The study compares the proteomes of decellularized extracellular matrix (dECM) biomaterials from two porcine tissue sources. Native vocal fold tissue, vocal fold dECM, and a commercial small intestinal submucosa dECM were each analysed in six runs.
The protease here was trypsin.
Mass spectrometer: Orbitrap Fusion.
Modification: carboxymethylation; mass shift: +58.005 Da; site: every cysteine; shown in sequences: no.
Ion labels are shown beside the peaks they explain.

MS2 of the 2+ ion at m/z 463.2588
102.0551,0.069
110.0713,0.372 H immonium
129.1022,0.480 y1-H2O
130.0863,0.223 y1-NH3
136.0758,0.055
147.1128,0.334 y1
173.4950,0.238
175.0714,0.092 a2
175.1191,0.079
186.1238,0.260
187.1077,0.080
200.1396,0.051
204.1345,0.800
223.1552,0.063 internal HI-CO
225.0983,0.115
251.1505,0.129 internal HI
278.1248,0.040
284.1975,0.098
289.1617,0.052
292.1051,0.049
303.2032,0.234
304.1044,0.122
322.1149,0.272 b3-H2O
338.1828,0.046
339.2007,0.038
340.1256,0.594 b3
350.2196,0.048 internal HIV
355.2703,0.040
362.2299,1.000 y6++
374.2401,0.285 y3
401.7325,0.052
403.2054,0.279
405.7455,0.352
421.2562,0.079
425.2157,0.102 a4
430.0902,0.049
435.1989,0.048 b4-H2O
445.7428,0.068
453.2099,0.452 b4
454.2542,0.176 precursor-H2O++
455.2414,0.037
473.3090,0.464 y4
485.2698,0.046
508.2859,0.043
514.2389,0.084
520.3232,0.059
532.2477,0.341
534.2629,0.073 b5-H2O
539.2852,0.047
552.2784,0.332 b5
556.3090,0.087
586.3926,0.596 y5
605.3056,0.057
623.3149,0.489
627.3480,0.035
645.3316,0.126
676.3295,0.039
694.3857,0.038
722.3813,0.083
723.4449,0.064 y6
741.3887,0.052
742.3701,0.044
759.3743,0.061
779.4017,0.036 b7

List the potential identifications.
SDHIVVQK (confidence 99%)

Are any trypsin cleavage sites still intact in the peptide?
There are none.

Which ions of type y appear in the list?
y1, y3, y4, y5 and y6.

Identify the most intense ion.
The peak at m/z 362.2299 is y6++: the last 6 residues (HIVVQK), charge 2+.